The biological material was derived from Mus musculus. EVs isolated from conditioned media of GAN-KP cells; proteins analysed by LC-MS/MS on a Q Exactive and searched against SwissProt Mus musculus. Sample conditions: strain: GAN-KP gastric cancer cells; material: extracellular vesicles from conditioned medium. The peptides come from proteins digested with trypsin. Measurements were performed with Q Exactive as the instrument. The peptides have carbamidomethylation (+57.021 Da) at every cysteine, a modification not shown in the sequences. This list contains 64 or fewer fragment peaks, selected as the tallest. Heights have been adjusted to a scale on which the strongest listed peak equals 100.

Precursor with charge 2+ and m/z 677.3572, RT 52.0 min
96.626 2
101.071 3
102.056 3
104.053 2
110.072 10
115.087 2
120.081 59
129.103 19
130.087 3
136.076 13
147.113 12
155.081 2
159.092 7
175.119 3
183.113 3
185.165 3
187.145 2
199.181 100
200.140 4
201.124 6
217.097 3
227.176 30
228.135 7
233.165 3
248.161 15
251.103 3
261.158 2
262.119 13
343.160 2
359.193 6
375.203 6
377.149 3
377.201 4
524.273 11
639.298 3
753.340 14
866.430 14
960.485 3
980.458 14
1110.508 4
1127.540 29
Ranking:
1. IIFNLNDFETK (99%)
Mods: none; Precursor error: +1.6 ppm; Share of listed intensity explained: 85%; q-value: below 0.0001; Source protein: Integrin alpha-2 (Itga2, Q62469); Location: 219-229
Fragment ions: 199.181: a2; 120.081: immonium F; 227.176: b2; 1127.540: y9; 129.103: y1-H2O; 248.161: y2; 866.430: y7; 753.340: y6; 980.458: y8; 262.119: internal FN; 147.113: y1; 524.273: y4; 228.135: internal NL; 375.203: internal IFN; 359.193: y3-H2O; 377.201: y3; 1110.508: y9-NH3; 200.140: internal NL-CO; 639.298: y5; 102.056: immonium E; 130.087: y1-NH3; 233.165: internal IF-CO; 960.485: b8-NH3; 261.158: internal IF; 343.160: internal LND